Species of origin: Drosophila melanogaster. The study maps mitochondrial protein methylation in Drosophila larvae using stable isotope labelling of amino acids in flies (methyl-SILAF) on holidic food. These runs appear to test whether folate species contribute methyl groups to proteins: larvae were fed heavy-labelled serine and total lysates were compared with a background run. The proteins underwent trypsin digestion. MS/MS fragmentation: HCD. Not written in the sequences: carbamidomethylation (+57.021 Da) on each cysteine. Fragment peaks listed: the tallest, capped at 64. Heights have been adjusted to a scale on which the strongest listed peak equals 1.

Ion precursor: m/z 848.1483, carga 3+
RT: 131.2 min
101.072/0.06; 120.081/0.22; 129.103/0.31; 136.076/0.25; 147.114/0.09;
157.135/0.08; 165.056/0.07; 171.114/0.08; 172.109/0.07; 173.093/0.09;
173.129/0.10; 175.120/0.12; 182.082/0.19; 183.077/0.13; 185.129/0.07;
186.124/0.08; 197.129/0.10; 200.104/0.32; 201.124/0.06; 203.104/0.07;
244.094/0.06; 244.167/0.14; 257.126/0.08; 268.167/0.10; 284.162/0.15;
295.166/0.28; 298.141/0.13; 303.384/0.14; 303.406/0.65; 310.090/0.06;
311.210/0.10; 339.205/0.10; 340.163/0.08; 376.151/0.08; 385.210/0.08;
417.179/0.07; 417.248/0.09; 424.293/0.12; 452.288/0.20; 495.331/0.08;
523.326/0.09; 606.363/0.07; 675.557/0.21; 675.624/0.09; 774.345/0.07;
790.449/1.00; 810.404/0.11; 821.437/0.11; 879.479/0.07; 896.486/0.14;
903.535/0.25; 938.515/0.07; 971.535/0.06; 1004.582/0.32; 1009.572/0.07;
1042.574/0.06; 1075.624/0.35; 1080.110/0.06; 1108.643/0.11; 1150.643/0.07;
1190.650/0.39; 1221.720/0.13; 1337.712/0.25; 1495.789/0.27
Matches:
  LGPALATGNTIVLKPAEQTSLTALY [near certain]
Modifications: none
Formula: C115H192N28O36
Calculated mass: 2541.4054 Da
Share of listed intensity explained: 24%
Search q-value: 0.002
Neutral mass: 2541.423 Da
Peptide ends: one end was not made by the enzyme
Order not fixed by the main ion series: L1-G2, T7-T10, K14-A23
Peak assignments:
182.082  y1 +Y
295.166  y2 +L
171.114  b2 +LG
268.167  b3 +P
339.205  b4 +A
452.288  b5 +L
523.326  b6 +A
896.486  b10
1009.572  b11 +I
1108.643  b12 +V
1221.720  b13 +L
606.363  b7-H2O
1080.110  b22-H2O^2
311.210  a4
424.293  a5
495.331  a6
298.141  int PAE
101.072  imm. Q
136.076  imm. Y